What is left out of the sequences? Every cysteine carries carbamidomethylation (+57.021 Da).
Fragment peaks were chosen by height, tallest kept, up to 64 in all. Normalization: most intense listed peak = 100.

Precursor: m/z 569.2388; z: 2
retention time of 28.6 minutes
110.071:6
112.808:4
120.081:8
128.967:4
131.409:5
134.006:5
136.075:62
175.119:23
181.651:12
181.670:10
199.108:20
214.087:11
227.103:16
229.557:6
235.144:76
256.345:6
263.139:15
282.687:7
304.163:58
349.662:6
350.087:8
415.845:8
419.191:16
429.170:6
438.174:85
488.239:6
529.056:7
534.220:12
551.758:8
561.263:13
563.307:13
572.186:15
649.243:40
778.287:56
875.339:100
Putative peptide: YVPEDDDER 99%
Modified residues: none
Elemental formula: C47H68N12O21
Monoisotopic mass: 1136.4622 Da
Precursor error: +0.7 ppm
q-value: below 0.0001
Protein: 6-phosphogluconolactonase (pgl, P9WQP5)
Precursor neutral mass: 1136.463 Da
Residues whose order the peaks leave open: Y1-V2
Fragment ions:
y7 875.339
y7²⁺ 438.174
a2 235.144
imm. Y 136.075
y2 304.163
y6 778.287
y5 649.243
y1 175.119
int. PE-CO 199.108
int. PE 227.103
y3 419.191
int. PEDDD 572.186
b2 263.139
y4 534.220
y7-H2O²⁺ 429.170

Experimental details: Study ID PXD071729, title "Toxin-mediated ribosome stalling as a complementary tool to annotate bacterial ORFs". Sample: Mycobacterium tuberculosis H37Rv. Proteins were subjected to digestion with trypsin. What were the spectra measured on? Orbitrap Eclipse.